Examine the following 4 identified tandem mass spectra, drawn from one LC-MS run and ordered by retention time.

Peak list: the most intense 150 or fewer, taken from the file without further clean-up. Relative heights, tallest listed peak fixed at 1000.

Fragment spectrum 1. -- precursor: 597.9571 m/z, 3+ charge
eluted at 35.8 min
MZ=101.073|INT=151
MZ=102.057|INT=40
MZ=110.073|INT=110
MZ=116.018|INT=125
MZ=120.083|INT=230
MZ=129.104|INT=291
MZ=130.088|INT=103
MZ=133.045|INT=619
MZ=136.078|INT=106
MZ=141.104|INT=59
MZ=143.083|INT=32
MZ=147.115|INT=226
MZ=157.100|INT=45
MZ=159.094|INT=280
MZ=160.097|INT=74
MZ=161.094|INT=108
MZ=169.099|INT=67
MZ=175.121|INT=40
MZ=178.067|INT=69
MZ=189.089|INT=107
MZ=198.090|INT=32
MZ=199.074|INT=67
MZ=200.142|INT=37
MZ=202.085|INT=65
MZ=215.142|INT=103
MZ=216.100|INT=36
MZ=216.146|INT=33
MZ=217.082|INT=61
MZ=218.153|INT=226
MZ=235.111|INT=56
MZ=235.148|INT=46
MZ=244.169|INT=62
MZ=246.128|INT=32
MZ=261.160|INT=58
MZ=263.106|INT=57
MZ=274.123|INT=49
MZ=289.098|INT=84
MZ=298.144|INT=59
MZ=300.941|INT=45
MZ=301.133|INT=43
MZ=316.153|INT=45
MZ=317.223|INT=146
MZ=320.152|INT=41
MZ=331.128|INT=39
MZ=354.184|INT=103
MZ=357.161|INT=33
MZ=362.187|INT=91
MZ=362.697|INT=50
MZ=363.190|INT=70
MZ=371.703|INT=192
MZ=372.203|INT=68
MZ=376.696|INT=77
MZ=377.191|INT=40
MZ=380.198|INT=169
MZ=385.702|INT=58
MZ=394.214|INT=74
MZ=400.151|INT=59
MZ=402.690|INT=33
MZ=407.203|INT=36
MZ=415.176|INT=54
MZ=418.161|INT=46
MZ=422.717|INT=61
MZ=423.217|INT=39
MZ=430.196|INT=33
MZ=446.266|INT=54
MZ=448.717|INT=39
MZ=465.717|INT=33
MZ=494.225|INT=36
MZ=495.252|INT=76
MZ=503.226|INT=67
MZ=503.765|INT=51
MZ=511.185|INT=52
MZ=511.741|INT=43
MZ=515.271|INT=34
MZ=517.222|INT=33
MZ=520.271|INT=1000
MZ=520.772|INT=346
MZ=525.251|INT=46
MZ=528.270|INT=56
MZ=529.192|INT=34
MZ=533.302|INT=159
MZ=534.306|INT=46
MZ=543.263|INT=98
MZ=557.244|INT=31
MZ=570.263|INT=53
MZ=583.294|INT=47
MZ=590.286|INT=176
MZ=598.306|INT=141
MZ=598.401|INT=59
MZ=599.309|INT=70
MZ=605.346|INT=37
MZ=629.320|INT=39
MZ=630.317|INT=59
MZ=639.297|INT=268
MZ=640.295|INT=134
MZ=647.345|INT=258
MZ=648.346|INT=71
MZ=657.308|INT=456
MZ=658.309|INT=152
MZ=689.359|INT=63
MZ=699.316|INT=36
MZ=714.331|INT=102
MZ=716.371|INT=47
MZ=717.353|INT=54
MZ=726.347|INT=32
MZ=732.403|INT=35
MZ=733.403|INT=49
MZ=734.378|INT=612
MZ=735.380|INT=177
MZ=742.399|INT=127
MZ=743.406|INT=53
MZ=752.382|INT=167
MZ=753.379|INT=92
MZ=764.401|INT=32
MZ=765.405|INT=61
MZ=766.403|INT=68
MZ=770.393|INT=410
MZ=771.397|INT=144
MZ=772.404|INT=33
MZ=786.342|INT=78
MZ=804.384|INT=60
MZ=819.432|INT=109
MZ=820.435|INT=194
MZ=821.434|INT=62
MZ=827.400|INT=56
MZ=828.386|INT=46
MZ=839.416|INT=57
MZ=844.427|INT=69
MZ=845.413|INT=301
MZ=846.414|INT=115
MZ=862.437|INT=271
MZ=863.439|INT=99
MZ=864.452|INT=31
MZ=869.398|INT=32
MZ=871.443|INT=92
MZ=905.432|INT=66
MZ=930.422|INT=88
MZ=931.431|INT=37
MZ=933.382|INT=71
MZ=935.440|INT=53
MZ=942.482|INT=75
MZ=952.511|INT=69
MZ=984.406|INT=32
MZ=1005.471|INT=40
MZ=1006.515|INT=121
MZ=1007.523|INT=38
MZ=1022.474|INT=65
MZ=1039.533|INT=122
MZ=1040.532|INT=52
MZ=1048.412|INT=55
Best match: ELHYNLC(+57.02)QSNSEVAK
Confidence in the match: 99%
Identified fragments: 101.073 Imm-Q | 102.057 a1 | 110.073 Imm-H | 129.104 y1-H2O | 130.088 y1-NH3 | 133.045 Imm-C(cam) | 136.078 Imm-Y | 147.115 y1 | 198.090 internal-QS-H2O | 200.142 y2-H2O | 202.085 internal-SN | 215.142 a2 | 216.100 internal-QS | 216.146 a2+i | 218.153 y2 | 289.098 internal-C(+57.02)Q | 298.144 internal-SEV-H2O | 301.133 internal-HY | 316.153 internal-SEV | 317.223 y3 | 320.152 b5-H2O^2 | 331.128 internal-NSE | 362.187 b3-H2O | 376.696 b6-H2O^2 | 377.191 b6-NH3^2 | 380.198 b3 | 385.702 b6^2 | 415.176 internal-HYN | 418.161 internal-SNSE | 422.717 y8-H2O^2 | 423.217 y8-H2O^2+i | 446.266 y4 | 465.717 b7^2 | 503.226 y9-NH3^2 | 511.741 y9^2 | 515.271 a4 | 525.251 b4-H2O | 533.302 y5 | 534.306 y5+i | 543.263 b4 | 630.317 y6-NH3 | 639.297 b5-H2O | 640.295 b5-H2O+i | 647.345 y6 | 648.346 y6+i | 657.308 b5 | 658.309 b5+i | 716.371 y7-H2O | 717.353 y7-NH3 | 734.378 y7 | 735.380 y7+i | 742.399 a6 | 743.406 a6+i | 752.382 b6-H2O | 753.379 b6-H2O+i | 770.393 b6 | 771.397 b6+i | 772.404 b6+2i | 844.427 y8-H2O | 845.413 y8-NH3 | 846.414 y8-NH3+i | 862.437 y8 | 863.439 y8+i | 930.422 b7 | 931.431 b7+i | 1022.474 y9
Probably co-isolated: FDM(+15.99)SEYMEK (2+, m/z 598.24): 263.106 b2 | 407.203 y3 | 699.316 y5 | 786.342 y6 | 933.382 y7 | 1048.412 y8

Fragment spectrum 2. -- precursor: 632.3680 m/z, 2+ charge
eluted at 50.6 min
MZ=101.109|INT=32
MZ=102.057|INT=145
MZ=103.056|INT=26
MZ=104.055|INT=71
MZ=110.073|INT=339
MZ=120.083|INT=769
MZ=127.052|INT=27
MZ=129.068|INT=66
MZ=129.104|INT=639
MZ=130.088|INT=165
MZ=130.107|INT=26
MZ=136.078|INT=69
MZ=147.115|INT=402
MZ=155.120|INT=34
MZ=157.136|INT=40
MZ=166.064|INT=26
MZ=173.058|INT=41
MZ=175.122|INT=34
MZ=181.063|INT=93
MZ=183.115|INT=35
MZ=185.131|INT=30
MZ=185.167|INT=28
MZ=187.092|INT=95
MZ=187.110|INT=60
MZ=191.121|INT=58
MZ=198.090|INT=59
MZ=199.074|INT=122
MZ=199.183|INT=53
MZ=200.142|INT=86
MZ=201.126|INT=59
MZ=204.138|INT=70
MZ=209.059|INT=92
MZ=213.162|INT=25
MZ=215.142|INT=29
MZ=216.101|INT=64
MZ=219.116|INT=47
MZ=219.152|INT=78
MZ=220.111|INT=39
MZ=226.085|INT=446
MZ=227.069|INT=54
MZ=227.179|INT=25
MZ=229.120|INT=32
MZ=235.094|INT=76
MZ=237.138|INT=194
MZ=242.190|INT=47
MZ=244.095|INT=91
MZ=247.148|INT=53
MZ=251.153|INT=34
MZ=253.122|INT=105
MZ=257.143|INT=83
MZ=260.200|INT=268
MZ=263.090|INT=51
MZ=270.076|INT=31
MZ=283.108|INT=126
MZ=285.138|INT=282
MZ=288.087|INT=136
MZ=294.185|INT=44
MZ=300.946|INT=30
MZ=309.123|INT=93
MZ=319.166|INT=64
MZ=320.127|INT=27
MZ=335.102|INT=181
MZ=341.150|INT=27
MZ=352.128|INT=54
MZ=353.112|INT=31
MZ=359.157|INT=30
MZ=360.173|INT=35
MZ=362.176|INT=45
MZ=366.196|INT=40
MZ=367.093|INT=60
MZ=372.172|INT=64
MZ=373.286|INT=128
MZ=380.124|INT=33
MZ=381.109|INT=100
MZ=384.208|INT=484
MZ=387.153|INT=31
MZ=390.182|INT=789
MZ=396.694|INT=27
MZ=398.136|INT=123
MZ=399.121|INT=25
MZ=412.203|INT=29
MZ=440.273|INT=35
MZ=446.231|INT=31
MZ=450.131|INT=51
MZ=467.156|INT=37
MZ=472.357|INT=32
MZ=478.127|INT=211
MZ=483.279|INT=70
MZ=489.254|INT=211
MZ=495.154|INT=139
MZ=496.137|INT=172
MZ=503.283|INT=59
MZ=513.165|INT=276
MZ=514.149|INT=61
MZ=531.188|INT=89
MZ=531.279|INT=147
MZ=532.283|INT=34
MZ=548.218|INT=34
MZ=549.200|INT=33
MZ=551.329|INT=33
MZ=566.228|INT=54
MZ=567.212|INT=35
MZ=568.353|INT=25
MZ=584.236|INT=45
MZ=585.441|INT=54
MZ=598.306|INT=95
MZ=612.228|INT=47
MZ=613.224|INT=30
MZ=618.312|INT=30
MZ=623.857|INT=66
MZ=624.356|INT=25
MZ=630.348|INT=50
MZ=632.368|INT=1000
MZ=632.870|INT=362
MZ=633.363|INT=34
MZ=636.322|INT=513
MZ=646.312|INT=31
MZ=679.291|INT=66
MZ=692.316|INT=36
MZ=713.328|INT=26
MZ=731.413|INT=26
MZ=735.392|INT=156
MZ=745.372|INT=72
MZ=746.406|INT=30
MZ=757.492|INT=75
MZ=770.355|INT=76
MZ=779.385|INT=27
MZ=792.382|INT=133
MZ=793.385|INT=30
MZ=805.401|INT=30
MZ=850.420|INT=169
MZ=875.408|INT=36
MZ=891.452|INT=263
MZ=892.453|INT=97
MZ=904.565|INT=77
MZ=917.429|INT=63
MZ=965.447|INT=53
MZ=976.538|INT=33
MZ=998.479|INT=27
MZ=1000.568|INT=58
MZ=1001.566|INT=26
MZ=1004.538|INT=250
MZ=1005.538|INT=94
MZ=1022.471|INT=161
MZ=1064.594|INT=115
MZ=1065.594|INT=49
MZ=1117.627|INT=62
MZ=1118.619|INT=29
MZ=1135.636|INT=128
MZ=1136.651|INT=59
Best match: KAC(+57.02)FGDLVLIK
Confidence in the match: 99%
Identified fragments: 101.109 a1 | 120.083 Imm-F | 129.104 y1-H2O | 130.088 y1-NH3 | 130.107 y1-H2O+i | 147.115 y1 | 183.115 b2-NH3 | 200.142 b2 | 242.190 y2-H2O | 260.200 y2 | 320.127 internal-FGD | 360.173 b3 | 373.286 y3 | 396.694 b7^2 | 446.231 b8^2 | 472.357 y4 | 585.441 y5 | 623.857 parent-NH3^2 | 624.356 parent-NH3^2+i | 632.368 parent^2 | 632.870 parent^2+i | 679.291 b6 | 757.492 y7 | 792.382 b7 | 793.385 b7+i | 891.452 b8 | 892.453 b8+i | 904.565 y8 | 976.538 a9 | 1004.538 b9 | 1005.538 b9+i | 1064.594 y9 | 1065.594 y9+i | 1117.627 b10 | 1135.636 y10

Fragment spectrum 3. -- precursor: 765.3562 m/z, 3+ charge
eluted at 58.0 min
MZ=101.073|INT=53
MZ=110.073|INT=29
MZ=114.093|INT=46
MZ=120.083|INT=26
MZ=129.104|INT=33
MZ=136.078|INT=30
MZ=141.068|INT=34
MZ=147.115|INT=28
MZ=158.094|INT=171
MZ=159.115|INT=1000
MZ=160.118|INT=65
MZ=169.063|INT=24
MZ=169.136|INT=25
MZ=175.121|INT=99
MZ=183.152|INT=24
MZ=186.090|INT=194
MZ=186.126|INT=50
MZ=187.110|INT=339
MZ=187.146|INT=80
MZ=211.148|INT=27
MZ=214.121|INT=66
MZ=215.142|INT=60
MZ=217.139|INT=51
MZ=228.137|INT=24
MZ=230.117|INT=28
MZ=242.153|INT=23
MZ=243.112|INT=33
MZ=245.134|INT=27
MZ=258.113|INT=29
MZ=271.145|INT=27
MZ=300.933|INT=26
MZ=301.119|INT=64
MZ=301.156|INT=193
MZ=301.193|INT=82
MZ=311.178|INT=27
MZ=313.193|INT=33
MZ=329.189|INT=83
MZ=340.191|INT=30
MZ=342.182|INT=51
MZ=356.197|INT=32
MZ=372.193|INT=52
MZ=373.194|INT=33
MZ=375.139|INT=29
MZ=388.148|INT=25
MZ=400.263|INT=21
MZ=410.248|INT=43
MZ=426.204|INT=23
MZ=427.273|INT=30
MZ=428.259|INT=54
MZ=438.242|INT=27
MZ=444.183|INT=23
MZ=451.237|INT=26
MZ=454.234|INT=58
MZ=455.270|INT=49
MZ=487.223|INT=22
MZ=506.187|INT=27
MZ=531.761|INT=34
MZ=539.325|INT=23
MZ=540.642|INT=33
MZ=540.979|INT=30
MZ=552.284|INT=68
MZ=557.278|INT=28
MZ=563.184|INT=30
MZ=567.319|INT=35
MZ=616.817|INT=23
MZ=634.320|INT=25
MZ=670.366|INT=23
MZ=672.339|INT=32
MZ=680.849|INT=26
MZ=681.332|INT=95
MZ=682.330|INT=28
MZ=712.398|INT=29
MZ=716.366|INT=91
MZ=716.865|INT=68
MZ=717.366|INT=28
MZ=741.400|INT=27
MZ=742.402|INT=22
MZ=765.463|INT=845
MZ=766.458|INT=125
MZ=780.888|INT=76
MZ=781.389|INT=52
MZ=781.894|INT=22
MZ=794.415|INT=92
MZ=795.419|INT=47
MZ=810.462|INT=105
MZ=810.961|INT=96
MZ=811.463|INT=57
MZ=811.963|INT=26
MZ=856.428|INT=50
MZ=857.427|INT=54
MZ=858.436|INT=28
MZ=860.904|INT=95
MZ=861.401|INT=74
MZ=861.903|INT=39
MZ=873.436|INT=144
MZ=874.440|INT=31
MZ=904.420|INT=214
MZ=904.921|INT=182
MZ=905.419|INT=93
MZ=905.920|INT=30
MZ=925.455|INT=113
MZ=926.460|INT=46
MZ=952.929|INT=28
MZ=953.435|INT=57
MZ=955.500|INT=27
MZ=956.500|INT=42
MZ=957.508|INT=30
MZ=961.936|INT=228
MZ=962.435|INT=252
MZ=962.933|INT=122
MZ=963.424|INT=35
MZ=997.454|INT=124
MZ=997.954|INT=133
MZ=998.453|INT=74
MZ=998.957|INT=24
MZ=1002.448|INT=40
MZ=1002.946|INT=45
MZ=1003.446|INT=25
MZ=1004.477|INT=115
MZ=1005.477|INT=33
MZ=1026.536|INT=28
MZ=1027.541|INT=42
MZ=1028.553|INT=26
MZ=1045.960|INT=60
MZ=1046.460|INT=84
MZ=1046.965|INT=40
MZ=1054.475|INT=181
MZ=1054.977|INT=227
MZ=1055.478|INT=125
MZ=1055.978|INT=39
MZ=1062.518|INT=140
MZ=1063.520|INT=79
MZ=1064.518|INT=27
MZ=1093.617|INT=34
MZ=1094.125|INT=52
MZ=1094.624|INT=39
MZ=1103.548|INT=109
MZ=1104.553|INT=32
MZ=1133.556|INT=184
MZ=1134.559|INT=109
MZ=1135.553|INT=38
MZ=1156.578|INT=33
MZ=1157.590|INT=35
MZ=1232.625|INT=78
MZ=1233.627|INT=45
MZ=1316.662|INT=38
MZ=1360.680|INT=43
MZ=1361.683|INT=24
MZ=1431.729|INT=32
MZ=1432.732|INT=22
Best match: SVNADSC(+57.02)EAQVAHMIETFER
Confidence in the match: 99%
Identified fragments: 101.073 Imm-Q | 110.073 Imm-H | 120.083 Imm-F | 158.094 y1-NH3 | 159.115 a2 | 160.118 a2+i | 175.121 y1 | 186.090 internal-NA | 186.126 internal-VN-CO | 187.110 b2 | 214.121 internal-VN | 217.139 internal-MI-CO | 228.137 internal-QV | 245.134 internal-MI | 301.119 internal-NAD | 301.156 b3 | 372.193 b4 | 388.148 internal-NADS | 451.237 y3 | 487.223 b5 | 531.761 y8^2 | 552.284 y4 | 616.817 y10^2 | 672.339 y11-NH3^2 | 680.849 y11^2 | 681.332 y5 | 682.330 y5+i | 716.366 y12^2 | 716.865 y12^2+i | 717.366 y12^2+2i | 780.888 y13^2 | 781.389 y13^2+i | 781.894 y13^2+2i | 794.415 y6 | 795.419 y6+i | 860.904 y14^2 | 861.401 y14^2+i | 861.903 y14^2+2i | 904.420 y15^2 | 904.921 y15^2+i | 905.419 y15^2+2i | 905.920 y15^2+3i | 925.455 y7 | 926.460 y7+i | 952.929 y16-H2O^2 | 953.435 y16-H2O^2+i | 961.936 y16^2 | 962.435 y16^2+i | 962.933 y16^2+2i | 997.454 y17^2 | 997.954 y17^2+i | 998.453 y17^2+2i | 998.957 y17^2+3i | 1045.960 y18-NH3^2 | 1046.460 y18-NH3^2+i | 1046.965 y18-NH3^2+2i | 1054.475 y18^2 | 1054.977 y18^2+i | 1055.478 y18^2+2i | 1055.978 y18^2+3i | 1062.518 y8 | 1063.520 y8+i | 1064.518 y8+2i | 1133.556 y9 | 1134.559 y9+i | 1135.553 y9+2i | 1232.625 y10 | 1233.627 y10+i | 1360.680 y11 | 1361.683 y11+i | 1431.729 y12 | 1432.732 y12+i

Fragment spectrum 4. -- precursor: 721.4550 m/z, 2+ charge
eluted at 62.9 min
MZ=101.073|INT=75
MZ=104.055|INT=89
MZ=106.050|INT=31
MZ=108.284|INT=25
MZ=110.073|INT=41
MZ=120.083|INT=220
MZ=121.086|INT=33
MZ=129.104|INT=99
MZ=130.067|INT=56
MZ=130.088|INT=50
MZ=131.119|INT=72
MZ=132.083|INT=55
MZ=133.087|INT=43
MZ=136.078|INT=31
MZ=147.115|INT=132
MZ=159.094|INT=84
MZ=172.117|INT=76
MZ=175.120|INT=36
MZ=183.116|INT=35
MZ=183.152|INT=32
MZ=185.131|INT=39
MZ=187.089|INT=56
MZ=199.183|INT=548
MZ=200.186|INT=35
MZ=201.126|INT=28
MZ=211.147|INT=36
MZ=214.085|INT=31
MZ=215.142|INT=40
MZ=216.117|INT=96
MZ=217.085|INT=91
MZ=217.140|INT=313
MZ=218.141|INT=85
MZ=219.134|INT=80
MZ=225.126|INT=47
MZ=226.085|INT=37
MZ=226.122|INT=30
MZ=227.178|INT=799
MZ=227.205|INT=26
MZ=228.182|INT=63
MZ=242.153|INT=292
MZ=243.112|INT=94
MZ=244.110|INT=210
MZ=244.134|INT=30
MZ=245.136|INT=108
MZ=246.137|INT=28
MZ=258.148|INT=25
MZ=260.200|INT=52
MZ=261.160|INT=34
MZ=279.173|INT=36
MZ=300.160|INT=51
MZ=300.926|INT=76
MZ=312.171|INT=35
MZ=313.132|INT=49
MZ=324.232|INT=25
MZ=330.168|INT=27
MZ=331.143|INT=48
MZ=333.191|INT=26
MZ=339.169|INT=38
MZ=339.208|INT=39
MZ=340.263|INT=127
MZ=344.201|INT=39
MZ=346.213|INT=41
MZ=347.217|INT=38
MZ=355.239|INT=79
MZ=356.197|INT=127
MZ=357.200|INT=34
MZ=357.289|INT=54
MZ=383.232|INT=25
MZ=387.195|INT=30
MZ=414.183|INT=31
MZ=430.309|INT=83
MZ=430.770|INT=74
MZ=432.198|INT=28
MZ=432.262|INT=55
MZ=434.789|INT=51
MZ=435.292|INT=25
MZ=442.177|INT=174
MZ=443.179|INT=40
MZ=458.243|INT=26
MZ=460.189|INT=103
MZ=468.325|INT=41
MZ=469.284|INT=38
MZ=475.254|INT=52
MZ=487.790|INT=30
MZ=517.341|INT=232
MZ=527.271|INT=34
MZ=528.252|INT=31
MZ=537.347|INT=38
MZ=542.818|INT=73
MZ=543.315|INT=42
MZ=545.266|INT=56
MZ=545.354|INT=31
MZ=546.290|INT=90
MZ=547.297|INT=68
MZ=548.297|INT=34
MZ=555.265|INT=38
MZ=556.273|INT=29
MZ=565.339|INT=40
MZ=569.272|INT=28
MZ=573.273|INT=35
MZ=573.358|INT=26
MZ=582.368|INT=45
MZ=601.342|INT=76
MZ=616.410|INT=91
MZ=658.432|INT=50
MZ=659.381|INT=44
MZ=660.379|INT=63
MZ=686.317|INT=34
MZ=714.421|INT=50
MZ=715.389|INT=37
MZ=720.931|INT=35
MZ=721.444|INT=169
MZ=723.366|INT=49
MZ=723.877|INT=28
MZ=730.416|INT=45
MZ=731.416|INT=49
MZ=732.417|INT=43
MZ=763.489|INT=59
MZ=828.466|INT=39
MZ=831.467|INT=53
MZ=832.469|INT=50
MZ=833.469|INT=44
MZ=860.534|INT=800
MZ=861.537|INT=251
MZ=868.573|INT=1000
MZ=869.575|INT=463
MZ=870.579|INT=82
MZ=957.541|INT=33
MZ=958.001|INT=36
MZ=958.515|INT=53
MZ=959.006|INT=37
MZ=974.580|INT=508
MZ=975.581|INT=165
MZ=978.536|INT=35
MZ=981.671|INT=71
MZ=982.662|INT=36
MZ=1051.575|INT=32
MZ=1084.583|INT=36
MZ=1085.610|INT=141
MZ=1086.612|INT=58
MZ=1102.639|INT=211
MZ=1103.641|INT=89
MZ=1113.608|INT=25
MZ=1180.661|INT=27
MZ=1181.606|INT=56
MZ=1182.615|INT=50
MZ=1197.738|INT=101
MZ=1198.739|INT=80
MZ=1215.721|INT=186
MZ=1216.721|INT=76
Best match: LLLQNPFVSGLIK
Confidence in the match: 99%
Identified fragments: 101.073 Imm-Q | 120.083 Imm-F | 121.086 Imm-F+i | 129.104 y1-H2O | 130.088 y1-NH3 | 147.115 y1 | 199.183 a2 | 200.186 a2+i | 226.122 internal-VSG-H2O | 227.178 b2 | 228.182 b2+i | 242.153 internal-LQ | 243.112 internal-QN | 244.134 internal-VSG | 258.148 internal-SGL | 260.200 y2 | 340.263 b3 | 344.201 internal-PFV | 355.239 internal-LLQ | 356.197 internal-LQN | 357.200 internal-LQN+i | 430.309 y4 | 430.770 y8^2 | 458.243 internal-NPFV | 468.325 b4 | 469.284 internal-LLQN | 487.790 y9^2 | 517.341 y5 | 542.818 y10-H2O^2 | 543.315 y10-H2O^2+i | 565.339 b5-NH3 | 582.368 b5 | 601.342 internal-PFVSGL | 616.410 y6 | 860.534 y8 | 861.537 y8+i | 974.580 y9 | 975.581 y9+i | 1085.610 y10-NH3 | 1086.612 y10-NH3+i | 1102.639 y10 | 1103.641 y10+i | 1215.721 y11 | 1216.721 y11+i

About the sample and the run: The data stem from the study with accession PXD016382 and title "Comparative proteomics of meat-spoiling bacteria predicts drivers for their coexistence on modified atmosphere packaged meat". Recorded for this sample: material: bacterial cells; medium: meat simulation medium; time: exponential growth phase. The proteins had been digested by trypsin. Instrument: Q Exactive HF-X; fragmentation: HCD.